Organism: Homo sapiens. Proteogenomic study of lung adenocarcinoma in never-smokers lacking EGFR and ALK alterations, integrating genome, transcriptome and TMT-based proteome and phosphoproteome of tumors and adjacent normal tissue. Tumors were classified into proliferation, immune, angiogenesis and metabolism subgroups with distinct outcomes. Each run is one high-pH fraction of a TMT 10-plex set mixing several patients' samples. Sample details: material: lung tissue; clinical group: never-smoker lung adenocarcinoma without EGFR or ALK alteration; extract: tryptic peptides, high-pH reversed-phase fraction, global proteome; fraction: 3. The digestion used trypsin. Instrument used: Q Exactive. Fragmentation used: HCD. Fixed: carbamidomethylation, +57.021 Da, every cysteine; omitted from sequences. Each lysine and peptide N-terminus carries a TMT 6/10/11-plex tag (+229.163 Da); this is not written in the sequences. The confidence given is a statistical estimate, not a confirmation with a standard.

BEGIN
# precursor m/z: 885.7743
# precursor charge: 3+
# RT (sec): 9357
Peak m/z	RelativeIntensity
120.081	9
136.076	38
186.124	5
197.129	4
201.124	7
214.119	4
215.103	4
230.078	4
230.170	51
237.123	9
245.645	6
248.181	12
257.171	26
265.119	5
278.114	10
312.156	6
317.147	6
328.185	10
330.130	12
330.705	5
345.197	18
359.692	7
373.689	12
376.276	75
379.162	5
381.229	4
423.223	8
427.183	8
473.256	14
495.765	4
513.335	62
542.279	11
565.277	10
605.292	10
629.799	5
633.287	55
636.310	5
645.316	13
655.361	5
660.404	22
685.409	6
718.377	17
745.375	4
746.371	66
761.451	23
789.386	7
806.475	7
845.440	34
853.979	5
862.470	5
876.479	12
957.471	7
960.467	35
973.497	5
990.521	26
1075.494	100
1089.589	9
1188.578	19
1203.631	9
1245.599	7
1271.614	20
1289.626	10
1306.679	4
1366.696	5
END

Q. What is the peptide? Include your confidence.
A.
1. DQCIVDDITYNVNDTFHK (prob. 0.99)

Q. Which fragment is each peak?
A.
120.081: F immonium
136.076: Y immonium
186.124: int NV-28
214.119: int NV
215.103: int VD
230.078: int ND
230.170: cleaved tag
237.123: int TY-28
257.171: y2^2
265.119: int TY
278.114: int YN
328.185: int IVD
330.130: int VDD
330.705: y3^2
345.197: b1
376.276: y1
379.162: int TYN
381.229: y4^2
473.256: b2
495.765: y6^2
513.335: y2
605.292: a3
633.287: b3
660.404: y3
718.377: a4
746.371: b4
761.451: y4
845.440: b5
876.479: y5
960.467: b6
973.497: y6-17
990.521: y6
1075.494: b7
1089.589: y7
1188.578: b8
1203.631: y8
1271.614: b9-18
1289.626: b9
1366.696: y9

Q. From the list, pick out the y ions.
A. y1, y2, y3, y4, y5, y6, y7, y8 and y9.

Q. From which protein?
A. Fibronectin (FN1, P02751), residues 516 to 533.

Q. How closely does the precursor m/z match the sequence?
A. Error -1.6 ppm vs. calculated m/z 885.7757.

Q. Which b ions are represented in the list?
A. b1, b2, b3, b4, b5, b6, b7, b8 and b9.